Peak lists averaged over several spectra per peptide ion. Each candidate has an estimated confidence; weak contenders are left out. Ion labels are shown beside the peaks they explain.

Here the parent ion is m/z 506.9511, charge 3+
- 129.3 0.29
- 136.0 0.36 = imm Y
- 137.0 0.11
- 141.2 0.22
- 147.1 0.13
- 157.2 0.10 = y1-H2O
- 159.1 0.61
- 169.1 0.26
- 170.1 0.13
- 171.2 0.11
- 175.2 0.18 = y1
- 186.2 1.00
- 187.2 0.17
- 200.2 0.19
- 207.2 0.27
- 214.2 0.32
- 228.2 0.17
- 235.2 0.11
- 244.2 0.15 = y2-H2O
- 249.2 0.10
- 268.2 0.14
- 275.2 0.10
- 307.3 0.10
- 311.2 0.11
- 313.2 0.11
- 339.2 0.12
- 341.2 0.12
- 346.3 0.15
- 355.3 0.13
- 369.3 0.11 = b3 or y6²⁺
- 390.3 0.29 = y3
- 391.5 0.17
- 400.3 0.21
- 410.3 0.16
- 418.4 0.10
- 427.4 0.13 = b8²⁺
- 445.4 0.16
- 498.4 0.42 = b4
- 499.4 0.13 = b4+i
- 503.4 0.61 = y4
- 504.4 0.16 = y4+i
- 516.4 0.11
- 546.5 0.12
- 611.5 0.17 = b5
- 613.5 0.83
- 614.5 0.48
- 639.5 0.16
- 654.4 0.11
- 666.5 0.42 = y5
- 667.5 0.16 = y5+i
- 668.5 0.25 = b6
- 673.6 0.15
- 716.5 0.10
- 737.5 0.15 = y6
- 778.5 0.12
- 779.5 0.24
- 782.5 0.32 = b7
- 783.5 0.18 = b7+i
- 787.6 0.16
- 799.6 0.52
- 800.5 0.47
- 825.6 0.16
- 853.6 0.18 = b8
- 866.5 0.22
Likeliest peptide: RIVELGNAYIQSR
Posterior probability: 99%
Also possible: none found
Theoretical neutral mass: 1517.8314 Da
Bond coverage: 8 of 12

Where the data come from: Organism: Zea mays. The fragments were produced by HCD. Fragment tolerance: 0.5 m/z.